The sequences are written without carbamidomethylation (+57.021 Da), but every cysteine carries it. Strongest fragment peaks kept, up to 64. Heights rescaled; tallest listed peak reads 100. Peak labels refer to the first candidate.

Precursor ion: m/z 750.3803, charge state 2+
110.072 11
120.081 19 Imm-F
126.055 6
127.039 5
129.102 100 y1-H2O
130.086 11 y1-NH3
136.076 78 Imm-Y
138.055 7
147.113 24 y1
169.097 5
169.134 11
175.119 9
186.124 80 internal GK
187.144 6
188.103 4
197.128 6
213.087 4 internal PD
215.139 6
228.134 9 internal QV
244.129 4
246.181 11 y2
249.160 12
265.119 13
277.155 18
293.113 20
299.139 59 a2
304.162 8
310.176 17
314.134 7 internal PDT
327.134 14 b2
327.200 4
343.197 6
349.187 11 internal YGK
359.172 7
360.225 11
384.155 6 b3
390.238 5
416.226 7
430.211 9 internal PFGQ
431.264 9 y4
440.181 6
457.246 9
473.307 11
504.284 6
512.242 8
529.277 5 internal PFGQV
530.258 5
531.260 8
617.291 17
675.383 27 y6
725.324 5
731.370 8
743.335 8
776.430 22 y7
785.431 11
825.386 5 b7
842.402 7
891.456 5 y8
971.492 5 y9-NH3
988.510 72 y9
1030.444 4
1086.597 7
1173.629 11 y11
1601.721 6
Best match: YYGKPDTPFGQVK
Confidence in the match: confident
Other possibilities: -
Modifications: none
Calculated monoisotopic mass: 1498.7456 Da
Explained intensity: 64%
Backbone bonds with an ion: 9 of 12
Source protein: ATP synthase subunit f, mitochondrial (LOC118281783, A0A2H1X381)
Protein positions: 23-35
Measured neutral mass: 1498.746 Da
Order not fixed by the main ion series: P8-F9, G10-Q11

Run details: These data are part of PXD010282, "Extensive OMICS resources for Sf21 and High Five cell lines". Organisms in this study: Spodoptera frugiperda and Trichoplusia ni. Experimental condition: strain: Sf21; material: cells; extract: tryptic peptides, high pH reversed-phase prefractionated; method: MaxQuant Andromeda peak list, HCD FTMS. Digested with trypsin. These are deconvoluted peaks, so an ion of higher charge, the precursor included, can appear at its 1+ m/z.